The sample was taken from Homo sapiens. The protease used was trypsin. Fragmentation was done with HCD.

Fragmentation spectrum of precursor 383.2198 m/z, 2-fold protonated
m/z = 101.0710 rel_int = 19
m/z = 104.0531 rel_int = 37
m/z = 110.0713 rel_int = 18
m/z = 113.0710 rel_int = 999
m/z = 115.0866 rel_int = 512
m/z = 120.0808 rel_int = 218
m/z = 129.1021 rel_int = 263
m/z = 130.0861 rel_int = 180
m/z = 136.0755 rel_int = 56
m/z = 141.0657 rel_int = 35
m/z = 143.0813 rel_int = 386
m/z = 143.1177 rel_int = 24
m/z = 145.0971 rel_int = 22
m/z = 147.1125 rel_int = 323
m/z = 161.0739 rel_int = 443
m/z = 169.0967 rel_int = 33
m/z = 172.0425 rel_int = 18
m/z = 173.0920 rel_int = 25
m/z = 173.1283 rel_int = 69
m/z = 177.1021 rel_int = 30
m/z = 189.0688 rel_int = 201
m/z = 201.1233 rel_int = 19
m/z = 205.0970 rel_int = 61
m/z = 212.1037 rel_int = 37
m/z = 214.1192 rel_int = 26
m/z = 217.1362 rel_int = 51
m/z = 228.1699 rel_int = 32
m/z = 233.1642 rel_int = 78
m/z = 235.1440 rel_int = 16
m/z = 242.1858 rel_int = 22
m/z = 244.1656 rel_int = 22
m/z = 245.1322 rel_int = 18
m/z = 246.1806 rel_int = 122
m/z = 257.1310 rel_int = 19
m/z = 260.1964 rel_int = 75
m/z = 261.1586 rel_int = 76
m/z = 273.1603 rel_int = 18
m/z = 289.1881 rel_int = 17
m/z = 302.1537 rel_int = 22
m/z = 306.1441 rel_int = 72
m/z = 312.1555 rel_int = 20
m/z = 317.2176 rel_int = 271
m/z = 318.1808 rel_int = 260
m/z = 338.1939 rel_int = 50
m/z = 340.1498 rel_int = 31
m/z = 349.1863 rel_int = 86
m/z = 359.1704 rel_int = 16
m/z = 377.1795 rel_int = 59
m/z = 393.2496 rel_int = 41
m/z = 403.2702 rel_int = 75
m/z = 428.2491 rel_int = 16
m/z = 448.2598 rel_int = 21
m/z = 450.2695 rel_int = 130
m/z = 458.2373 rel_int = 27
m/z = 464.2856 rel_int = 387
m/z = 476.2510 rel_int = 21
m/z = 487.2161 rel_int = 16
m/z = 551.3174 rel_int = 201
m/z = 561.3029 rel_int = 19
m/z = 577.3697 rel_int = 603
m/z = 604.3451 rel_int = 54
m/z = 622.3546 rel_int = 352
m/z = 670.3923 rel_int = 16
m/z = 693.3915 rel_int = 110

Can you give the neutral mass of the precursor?
764.425 Da. Working: subtract the proton mass 1.00728 from the m/z, then multiply by 2.

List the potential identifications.
1. GMLFGLK (prob. 0.99)

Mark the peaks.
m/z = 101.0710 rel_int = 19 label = none
m/z = 104.0531 rel_int = 37 label = imm. M
m/z = 110.0713 rel_int = 18 label = none
m/z = 113.0710 rel_int = 999 label = none
m/z = 115.0866 rel_int = 512 label = none
m/z = 120.0808 rel_int = 218 label = imm. F
m/z = 129.1021 rel_int = 263 label = y1-H2O
m/z = 130.0861 rel_int = 180 label = y1-NH3
m/z = 136.0755 rel_int = 56 label = none
m/z = 141.0657 rel_int = 35 label = none
m/z = 143.0813 rel_int = 386 label = none
m/z = 143.1177 rel_int = 24 label = none
m/z = 145.0971 rel_int = 22 label = none
m/z = 147.1125 rel_int = 323 label = y1
m/z = 161.0739 rel_int = 443 label = a2
m/z = 169.0967 rel_int = 33 label = none
m/z = 172.0425 rel_int = 18 label = none
m/z = 173.0920 rel_int = 25 label = none
m/z = 173.1283 rel_int = 69 label = none
m/z = 177.1021 rel_int = 30 label = none
m/z = 189.0688 rel_int = 201 label = b2
m/z = 201.1233 rel_int = 19 label = none
m/z = 205.0970 rel_int = 61 label = none
m/z = 212.1037 rel_int = 37 label = none
m/z = 214.1192 rel_int = 26 label = none
m/z = 217.1362 rel_int = 51 label = none
m/z = 228.1699 rel_int = 32 label = none
m/z = 233.1642 rel_int = 78 label = none
m/z = 235.1440 rel_int = 16 label = none
m/z = 242.1858 rel_int = 22 label = y2-H2O
m/z = 244.1656 rel_int = 22 label = none
m/z = 245.1322 rel_int = 18 label = none
m/z = 246.1806 rel_int = 122 label = none
m/z = 257.1310 rel_int = 19 label = none
m/z = 260.1964 rel_int = 75 label = y2
m/z = 261.1586 rel_int = 76 label = none
m/z = 273.1603 rel_int = 18 label = none
m/z = 289.1881 rel_int = 17 label = y5 2+
m/z = 302.1537 rel_int = 22 label = b3
m/z = 306.1441 rel_int = 72 label = none
m/z = 312.1555 rel_int = 20 label = none
m/z = 317.2176 rel_int = 271 label = y3
m/z = 318.1808 rel_int = 260 label = LFG internal
m/z = 338.1939 rel_int = 50 label = none
m/z = 340.1498 rel_int = 31 label = none
m/z = 349.1863 rel_int = 86 label = none
m/z = 359.1704 rel_int = 16 label = none
m/z = 377.1795 rel_int = 59 label = none
m/z = 393.2496 rel_int = 41 label = none
m/z = 403.2702 rel_int = 75 label = none
m/z = 428.2491 rel_int = 16 label = none
m/z = 448.2598 rel_int = 21 label = none
m/z = 450.2695 rel_int = 130 label = none
m/z = 458.2373 rel_int = 27 label = none
m/z = 464.2856 rel_int = 387 label = y4
m/z = 476.2510 rel_int = 21 label = none
m/z = 487.2161 rel_int = 16 label = none
m/z = 551.3174 rel_int = 201 label = none
m/z = 561.3029 rel_int = 19 label = none
m/z = 577.3697 rel_int = 603 label = y5
m/z = 604.3451 rel_int = 54 label = none
m/z = 622.3546 rel_int = 352 label = none
m/z = 670.3923 rel_int = 16 label = none
m/z = 693.3915 rel_int = 110 label = none

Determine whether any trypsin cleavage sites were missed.
Missed sites: 0.

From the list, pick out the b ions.
b2 and b3.